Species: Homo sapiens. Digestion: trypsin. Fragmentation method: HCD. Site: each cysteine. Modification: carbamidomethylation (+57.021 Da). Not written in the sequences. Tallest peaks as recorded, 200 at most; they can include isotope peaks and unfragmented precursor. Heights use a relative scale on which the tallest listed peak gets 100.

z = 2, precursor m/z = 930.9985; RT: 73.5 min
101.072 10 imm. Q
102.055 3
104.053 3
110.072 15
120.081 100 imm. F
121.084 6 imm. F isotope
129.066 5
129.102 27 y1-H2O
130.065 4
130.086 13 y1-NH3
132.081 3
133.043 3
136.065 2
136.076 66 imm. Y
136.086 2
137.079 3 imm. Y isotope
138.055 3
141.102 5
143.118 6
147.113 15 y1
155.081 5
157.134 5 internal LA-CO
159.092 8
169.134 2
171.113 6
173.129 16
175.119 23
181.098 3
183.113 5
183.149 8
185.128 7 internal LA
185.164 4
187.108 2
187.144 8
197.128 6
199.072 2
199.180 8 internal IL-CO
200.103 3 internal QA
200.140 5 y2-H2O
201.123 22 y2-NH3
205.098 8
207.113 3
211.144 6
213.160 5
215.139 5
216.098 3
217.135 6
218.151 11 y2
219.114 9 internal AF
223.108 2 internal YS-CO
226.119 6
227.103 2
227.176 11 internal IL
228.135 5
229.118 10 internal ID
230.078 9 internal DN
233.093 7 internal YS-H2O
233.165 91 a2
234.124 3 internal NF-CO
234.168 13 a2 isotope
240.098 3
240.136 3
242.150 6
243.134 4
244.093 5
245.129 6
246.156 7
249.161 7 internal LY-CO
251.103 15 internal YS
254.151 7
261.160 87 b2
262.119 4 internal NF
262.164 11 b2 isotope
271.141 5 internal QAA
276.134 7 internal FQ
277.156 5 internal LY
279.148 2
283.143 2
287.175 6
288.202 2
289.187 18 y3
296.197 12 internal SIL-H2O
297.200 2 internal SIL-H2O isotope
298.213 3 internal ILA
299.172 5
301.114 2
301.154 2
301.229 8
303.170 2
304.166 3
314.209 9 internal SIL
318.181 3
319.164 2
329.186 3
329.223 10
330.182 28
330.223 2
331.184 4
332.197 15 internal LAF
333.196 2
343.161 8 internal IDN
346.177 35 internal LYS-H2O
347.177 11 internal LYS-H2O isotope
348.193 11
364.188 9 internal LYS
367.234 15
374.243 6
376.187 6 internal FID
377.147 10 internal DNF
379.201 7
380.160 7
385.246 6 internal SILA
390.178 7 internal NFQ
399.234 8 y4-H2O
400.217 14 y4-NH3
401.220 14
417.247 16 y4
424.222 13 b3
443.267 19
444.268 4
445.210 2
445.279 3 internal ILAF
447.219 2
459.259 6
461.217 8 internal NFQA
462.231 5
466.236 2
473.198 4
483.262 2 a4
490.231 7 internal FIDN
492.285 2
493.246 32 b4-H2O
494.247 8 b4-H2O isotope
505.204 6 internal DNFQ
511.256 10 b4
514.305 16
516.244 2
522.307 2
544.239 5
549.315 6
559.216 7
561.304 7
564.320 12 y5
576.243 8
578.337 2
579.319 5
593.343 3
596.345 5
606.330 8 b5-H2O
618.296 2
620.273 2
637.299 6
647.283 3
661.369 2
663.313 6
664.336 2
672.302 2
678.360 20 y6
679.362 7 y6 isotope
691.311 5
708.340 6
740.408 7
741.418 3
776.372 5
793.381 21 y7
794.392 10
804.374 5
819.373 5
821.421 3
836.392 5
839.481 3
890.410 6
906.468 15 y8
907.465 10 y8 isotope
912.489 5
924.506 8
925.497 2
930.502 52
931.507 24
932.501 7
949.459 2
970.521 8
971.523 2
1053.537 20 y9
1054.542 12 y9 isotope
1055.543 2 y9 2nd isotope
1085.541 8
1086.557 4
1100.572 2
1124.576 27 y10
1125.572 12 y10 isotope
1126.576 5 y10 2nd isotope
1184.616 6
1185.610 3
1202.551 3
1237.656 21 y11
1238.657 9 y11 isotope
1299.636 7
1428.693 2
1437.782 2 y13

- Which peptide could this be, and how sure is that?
  FLYSILAFIDNFQAAK - 99%

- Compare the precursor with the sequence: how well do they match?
  m/z (calc) = 930.9984; error = +0.1 ppm.

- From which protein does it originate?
  Intermembrane lipid transfer protein VPS13A (VPS13A, Q96RL7), residues 1164 to 1179.